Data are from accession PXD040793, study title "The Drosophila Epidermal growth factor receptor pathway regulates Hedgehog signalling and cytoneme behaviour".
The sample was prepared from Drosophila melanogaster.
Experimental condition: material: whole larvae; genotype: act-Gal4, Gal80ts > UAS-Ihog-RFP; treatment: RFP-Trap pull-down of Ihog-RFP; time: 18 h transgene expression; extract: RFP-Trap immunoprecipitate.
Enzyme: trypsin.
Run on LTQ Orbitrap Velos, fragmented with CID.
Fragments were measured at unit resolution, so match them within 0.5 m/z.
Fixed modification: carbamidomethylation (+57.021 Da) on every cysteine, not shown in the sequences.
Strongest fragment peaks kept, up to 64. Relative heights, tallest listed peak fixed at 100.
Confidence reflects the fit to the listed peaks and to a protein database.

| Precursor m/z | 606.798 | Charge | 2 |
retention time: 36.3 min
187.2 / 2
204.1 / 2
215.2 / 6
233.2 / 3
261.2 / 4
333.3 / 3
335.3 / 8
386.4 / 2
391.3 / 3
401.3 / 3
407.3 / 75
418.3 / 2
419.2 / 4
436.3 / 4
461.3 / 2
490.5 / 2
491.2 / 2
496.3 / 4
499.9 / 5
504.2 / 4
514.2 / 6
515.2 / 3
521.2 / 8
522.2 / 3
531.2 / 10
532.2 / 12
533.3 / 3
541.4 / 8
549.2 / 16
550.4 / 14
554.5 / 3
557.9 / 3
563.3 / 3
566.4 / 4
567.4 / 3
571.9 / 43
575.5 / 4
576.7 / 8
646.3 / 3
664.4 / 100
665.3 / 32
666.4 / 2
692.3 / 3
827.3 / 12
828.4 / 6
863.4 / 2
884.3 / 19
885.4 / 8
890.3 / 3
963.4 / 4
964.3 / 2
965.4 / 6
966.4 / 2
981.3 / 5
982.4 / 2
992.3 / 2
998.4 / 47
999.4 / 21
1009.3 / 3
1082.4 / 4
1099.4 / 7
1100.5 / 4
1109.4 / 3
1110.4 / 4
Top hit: ITNGYPAYEGK
Certainty: 0.99
Molecular formula: C55H81N13O18 | Calculated mass: 1211.5823 Da | Share of listed intensity explained: 56% | Bonds covered: 7 of 10 | Neutral mass: 1211.581 Da | Order not shown by the fragments: P6-A7, Y8-E9, G10-K11
What each peak is: 204.1 [y2] | 215.2 [b2] | 496.3 [y4] | 521.2 [a5] | 531.2 [b5-H2O] | 532.2 [b5-NH3] | 533.3 [b5-NH3 13C] | 541.4 [y10-H2O(2+)] | 549.2 [b5] | 664.4 [y6] | 665.3 [y6 13C] | 827.3 [y7] | 828.4 [y7 13C] | 863.4 [b8-NH3] | 884.3 [y8] | 885.4 [y8 13C] | 992.3 [b9-NH3] | 998.4 [y9] | 999.4 [y9 13C] | 1009.3 [b9] | 1082.4 [y10-NH3] | 1099.4 [y10] | 1100.5 [y10 13C]